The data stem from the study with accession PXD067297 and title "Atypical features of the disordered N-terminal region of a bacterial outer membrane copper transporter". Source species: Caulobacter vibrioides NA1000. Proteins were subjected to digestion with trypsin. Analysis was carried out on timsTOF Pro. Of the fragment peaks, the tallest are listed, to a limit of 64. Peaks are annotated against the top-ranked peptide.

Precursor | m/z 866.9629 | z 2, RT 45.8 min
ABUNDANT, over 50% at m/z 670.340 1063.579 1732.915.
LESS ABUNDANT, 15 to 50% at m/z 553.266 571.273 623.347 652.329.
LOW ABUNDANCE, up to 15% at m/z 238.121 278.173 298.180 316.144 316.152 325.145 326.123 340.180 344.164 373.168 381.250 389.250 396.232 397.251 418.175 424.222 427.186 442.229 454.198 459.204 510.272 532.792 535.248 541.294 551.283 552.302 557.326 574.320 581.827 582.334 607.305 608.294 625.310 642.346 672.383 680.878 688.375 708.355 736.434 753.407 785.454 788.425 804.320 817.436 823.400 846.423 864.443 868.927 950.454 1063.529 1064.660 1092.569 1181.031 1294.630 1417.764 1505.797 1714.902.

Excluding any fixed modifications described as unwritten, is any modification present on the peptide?
No modifications to list.

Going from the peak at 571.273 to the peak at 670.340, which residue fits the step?
The gap is 99.067, which matches valine (V), residue mass 99.068.

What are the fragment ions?
316.152: b3 | 373.168: b4 | 389.250: y3 | 553.266: b6-18 | 571.273: b6 | 581.827: y10^2 | 623.347: y5 | 642.346: a7 | 652.329: b7-18 | 670.340: b7 | 680.878: y12^2 | 736.434: y6 | 817.436: y15^2 | 1063.579: y9 | 1092.569: b11-18 | 1417.764: y13 | 1732.915: precursor

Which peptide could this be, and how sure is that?
#1 VESGPTVPETIAYLTR [high, 99%]